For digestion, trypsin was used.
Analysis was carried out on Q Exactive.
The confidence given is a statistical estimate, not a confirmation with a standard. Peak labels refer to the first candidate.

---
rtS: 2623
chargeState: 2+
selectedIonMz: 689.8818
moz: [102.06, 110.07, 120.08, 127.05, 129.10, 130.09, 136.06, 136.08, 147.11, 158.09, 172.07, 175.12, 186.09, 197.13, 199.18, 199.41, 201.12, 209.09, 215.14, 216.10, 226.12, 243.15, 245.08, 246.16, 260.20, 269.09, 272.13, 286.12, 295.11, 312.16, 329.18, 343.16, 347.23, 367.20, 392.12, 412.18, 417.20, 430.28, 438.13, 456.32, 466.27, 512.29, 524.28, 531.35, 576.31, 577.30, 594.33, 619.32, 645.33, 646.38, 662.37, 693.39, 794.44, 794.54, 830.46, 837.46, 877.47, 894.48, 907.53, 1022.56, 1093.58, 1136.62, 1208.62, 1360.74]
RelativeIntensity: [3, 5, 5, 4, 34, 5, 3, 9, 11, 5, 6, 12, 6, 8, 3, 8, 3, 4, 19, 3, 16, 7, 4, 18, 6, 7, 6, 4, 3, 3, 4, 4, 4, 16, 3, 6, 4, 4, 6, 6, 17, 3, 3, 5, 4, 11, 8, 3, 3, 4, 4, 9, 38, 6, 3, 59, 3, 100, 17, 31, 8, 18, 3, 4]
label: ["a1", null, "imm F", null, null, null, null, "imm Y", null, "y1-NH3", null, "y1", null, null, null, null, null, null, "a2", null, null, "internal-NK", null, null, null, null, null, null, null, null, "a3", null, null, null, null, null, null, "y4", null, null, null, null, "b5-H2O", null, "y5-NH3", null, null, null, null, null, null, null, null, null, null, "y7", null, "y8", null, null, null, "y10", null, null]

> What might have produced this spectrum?
1. EINKGPFYAALR - secure, 98%
Another precursor seems to contribute: GNNADITVQVGYK (2+, m/z 689.85): y1 147.11, b2 172.07, b3 286.12, y3 367.20, y4 466.27, y5 594.33, y6 693.39, y7 794.44, y8 907.53, y10 1093.58